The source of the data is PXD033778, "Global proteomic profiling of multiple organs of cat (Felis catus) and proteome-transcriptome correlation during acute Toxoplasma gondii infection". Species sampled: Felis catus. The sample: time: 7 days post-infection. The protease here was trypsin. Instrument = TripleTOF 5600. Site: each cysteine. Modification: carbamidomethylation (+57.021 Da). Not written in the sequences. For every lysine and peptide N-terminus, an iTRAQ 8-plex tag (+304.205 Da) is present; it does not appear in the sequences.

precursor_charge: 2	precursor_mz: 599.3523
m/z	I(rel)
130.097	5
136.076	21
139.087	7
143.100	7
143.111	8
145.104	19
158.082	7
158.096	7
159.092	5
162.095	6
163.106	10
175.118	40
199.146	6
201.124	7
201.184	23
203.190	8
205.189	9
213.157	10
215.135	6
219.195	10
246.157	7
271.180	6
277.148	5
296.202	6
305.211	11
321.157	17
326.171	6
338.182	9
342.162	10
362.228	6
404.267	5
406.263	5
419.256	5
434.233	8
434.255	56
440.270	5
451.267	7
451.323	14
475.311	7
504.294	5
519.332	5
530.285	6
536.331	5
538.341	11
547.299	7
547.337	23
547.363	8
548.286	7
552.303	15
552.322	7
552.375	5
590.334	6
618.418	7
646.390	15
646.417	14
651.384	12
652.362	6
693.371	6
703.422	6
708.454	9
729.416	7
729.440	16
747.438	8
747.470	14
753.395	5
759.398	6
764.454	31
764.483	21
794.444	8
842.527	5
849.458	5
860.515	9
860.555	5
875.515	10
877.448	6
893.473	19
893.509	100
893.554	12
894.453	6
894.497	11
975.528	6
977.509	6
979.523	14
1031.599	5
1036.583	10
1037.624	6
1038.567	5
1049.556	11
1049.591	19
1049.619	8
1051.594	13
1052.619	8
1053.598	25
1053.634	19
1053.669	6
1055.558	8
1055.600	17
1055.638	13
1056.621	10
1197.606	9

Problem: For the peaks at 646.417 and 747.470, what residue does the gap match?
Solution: It works out to 101.053, which fits threonine (T) (residue mass 101.048).

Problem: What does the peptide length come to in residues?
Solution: Residues: 7.

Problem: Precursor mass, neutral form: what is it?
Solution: 1196.690 Da = 2 × (m/z − 1.00728).

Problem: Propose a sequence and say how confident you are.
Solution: ELVTLYR - firm

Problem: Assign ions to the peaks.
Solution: 434.255: b1, 175.118: y1, 764.454: y6, 547.337: b2, 136.076: Imm-Y, 321.157: y2-NH3, 729.440: b4-H2O, 747.470: b4, 646.417: b3, 651.384: y5, 305.211: whole tag, 338.182: y2, 434.233: y3-NH3, 747.438: y6-NH3, 451.267: y3, 552.322: y4, 618.418: a3, 406.263: a1, 842.527: b5-H2O, 860.555: b5

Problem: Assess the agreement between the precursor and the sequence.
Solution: With a calculated m/z of 599.3609, the error comes to -14.3 ppm.

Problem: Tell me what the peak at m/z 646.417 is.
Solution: m/z 646.417: b3, the first 3 residues (ELV), charge 1+.